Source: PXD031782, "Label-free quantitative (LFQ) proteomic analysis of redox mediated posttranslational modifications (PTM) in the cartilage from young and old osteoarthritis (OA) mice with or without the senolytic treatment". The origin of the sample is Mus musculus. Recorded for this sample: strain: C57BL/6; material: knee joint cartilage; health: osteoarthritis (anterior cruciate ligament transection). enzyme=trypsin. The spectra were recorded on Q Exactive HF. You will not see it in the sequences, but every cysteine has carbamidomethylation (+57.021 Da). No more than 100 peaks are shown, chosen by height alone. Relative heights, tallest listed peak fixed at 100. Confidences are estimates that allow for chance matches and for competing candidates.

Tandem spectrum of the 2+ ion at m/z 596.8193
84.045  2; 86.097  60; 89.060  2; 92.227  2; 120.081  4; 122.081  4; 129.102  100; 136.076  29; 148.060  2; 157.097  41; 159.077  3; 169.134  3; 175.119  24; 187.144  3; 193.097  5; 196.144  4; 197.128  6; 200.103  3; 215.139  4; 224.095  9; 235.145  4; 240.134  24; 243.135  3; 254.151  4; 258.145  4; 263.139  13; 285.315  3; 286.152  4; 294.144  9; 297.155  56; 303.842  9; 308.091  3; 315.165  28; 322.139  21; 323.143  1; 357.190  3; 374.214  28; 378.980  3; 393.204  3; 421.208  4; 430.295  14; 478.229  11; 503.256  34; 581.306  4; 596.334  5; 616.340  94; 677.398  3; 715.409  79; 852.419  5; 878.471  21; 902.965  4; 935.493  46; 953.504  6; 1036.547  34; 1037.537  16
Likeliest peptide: (carb)-ITGYVIEAQR (prob. 0.90)
Modifications: carbamylation on the N-terminus; Monoisotopic mass: 1191.6248 Da; Bond coverage: 8 of 9; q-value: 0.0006; Source protein: Titin (Ttn, A2ASS6); Protein's organism: Mus musculus
Fragment annotation: 84.045 imm. E-H2O | 86.097 imm. L/I | 129.102 a1+ | 136.076 imm. Y | 157.097 b1+ | 159.077 TG internal | 175.119 y1+ | 200.103 AQ internal | 215.139 IE-CO internal | 235.145 YV-CO internal | 240.134 b2-H2O+ | 243.135 IE internal | 258.145 b2+ | 263.139 YV internal | 286.152 y2-NH3+ | 297.155 b3-H2O+ | 315.165 b3+ | 322.139 TGY internal | 323.143 TGY internal 13C | 357.190 y3-NH3+ | 374.214 y3+ | 421.208 TGYV internal | 478.229 b4+ | 503.256 y4+ | 616.340 y5+ | 715.409 y6+ | 878.471 y7+ | 935.493 y8+ | 1036.547 y9+